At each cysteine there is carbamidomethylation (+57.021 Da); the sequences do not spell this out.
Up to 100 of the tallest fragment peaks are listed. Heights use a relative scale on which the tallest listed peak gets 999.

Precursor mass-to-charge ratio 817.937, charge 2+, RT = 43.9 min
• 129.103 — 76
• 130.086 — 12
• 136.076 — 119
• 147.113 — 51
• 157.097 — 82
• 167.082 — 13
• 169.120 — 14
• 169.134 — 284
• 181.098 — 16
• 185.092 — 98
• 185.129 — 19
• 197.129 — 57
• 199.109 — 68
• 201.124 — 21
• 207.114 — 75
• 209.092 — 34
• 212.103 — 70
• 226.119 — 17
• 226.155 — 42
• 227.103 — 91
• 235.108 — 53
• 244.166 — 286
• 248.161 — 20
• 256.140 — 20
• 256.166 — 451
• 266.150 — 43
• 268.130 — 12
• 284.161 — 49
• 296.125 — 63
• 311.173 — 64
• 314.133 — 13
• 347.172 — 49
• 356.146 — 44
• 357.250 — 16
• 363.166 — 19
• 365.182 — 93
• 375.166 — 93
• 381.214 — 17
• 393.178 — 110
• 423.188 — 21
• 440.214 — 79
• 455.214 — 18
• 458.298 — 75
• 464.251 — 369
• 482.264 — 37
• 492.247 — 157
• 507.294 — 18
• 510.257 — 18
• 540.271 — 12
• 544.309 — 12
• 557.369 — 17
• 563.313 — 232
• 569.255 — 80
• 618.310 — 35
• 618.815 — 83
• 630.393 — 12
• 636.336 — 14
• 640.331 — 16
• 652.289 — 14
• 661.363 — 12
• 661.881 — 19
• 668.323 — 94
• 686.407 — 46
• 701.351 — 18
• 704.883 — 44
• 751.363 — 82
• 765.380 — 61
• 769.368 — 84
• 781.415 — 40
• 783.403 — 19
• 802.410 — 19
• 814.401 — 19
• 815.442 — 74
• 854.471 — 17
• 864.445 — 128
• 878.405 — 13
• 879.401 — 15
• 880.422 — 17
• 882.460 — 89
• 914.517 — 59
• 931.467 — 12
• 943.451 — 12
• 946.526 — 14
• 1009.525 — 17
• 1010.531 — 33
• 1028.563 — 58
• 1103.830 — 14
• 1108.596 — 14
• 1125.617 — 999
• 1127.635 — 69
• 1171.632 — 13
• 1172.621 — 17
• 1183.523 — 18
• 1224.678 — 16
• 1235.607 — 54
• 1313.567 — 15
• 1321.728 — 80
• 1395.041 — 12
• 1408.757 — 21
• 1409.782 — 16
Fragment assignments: 147.113 [y1], 244.166 [y2], 357.250 [y3], 458.298 [y4], 557.369 [y5], 686.407 [y6], 815.442 [y7], 914.517 [y8], 1028.563 [y9], 1125.617 [y10], 563.313 [y10(2+)], 1224.678 [y11], 1321.728 [y12], 661.363 [y12(2+)], 1408.757 [y13], 704.883 [y13(2+)], 227.103 [b2], 314.133 [b3], 510.257 [b5], 129.103 [y1-H2O], 130.086 [y1-NH3], 226.155 [y2-H2O], 1108.596 [y10-NH3], 209.092 [b2-H2O], 296.125 [b3-H2O], 393.178 [b4-H2O], 492.247 [b5-H2O], 802.410 [b8-H2O], 931.467 [b9-H2O], 199.109 [a2], 482.264 [a5], 157.097 [internal-PS-CO], 167.082 [internal-PS-H2O], 169.134 [internal-PV-CO], 185.092 [internal-PS], 197.129 [internal-PV], 201.124 [internal-VT], 212.103 [internal-PN], 266.150 [internal-SPV-H2O], 284.161 [internal-SPV], 311.173 [internal-VPN], 381.214 [internal-PSPV], 440.214 [internal-PNVE], 507.294 [internal-PVPNV], 569.255 [internal-PNVEE], 636.336 [internal-PVPNVE], 668.323 [internal-PNVEEV]
Hits:
1. EPSPVPNVEEVTLPK (0.99)
Modifications: none; Elemental formula: C73H119N17O25; Species: Homo sapiens; Observed mass: 1633.859 Da; Stretches of unproven order: E1-P2

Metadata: organism=Homo sapiens. Fragmentation technique: HCD.